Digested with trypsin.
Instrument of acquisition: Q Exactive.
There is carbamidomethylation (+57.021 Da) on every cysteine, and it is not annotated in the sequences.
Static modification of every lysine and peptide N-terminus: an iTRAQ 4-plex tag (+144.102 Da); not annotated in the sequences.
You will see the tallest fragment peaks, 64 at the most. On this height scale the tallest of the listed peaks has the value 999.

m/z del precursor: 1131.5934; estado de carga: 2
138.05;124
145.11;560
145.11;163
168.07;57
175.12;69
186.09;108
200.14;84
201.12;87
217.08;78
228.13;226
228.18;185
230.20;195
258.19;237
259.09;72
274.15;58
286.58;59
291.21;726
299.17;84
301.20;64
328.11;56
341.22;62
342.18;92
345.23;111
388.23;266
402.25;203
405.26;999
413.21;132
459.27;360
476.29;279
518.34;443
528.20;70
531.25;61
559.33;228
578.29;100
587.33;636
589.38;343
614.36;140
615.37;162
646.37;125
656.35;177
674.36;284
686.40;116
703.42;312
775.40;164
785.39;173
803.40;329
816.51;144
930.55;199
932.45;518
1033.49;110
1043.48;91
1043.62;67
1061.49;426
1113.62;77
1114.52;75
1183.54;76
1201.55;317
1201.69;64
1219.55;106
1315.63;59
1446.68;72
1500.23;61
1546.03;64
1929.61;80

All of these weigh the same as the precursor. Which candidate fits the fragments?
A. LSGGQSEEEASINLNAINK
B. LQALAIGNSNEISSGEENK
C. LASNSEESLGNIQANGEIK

A fits best.

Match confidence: 0.99
Peak annotations: 405.26 = y(2)+, 291.21 = y(1)+, 587.33 = b(5)+, 145.11 = cleaved tag, 932.45 = b(8)+, 518.34 = y(3)+, 1061.49 = b(9)+, 459.27 = b(4)+, 589.38 = y(4)+, 803.40 = b(7)+, 1201.55 = b(11)-H2O+, 703.42 = y(5)+, 674.36 = b(6)+, 388.23 = y(2)-NH3+, 258.19 = b(1)+, 559.33 = a(5)+, 228.13 = internal IN, 402.25 = b(3)+, 930.55 = y(7)+, 230.20 = a(1)+, 656.35 = b(6)-H2O+, 785.39 = b(7)-H2O+, 775.40 = a(7)+, 816.51 = y(6)+, 413.21 = internal NLNA, 646.37 = a(6)+, 686.40 = y(5)-NH3+, 345.23 = b(2)+, 1033.49 = a(9)+, 186.09 = internal GQ, 1219.55 = b(11)+, 342.18 = internal NLN, 1043.48 = b(9)-H2O+, 201.12 = internal SI, 299.17 = internal LNA, 200.14 = internal IN-CO, 217.08 = internal SE, 1114.52 = b(10)-H2O+, 259.09 = internal EE, 1446.68 = b(13)+, 1043.62 = y(8)+, 341.22 = internal INL